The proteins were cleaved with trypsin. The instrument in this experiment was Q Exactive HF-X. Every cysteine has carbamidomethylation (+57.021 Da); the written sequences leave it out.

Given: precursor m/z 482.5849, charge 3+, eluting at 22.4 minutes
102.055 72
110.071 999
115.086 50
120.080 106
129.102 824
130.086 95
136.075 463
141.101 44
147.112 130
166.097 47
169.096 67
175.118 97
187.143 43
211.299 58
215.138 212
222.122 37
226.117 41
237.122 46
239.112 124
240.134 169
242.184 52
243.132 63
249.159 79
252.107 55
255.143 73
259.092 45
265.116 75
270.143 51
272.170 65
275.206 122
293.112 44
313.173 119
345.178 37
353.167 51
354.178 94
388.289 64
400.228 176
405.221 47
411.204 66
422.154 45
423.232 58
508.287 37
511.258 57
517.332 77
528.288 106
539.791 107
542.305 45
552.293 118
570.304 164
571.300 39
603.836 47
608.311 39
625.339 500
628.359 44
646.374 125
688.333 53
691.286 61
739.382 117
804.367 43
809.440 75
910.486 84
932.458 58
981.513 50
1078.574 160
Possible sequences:
  HTLAFHNPQGAPR (99%)
Formula: C64H96N22O17
Mass error: +0.3 ppm
Neutral mass: 1444.733 Da
Order taken from the database: H1-T2, L3-A4, G10-A11
Assignments:
110.071,immonium H
120.080,immonium F
141.101,AP-CO internal
169.096,AP internal
175.118,y_1
187.143,TL-CO internal
215.138,TL internal
226.117,PQ internal
239.112,b_2
252.107,HN internal
255.143,y_2-NH3
272.170,y_2
313.173,y_6++
345.178,b_6-H2O++
354.178,b_6++
400.228,y_4
405.221,b_4-H2O
411.204,b_7++
423.232,b_4
511.258,y_5-NH3
528.288,y_5
542.305,a_5
552.293,b_5-H2O
570.304,b_5
608.311,y_6-NH3
625.339,y_6
739.382,y_7
804.367,b_7-NH3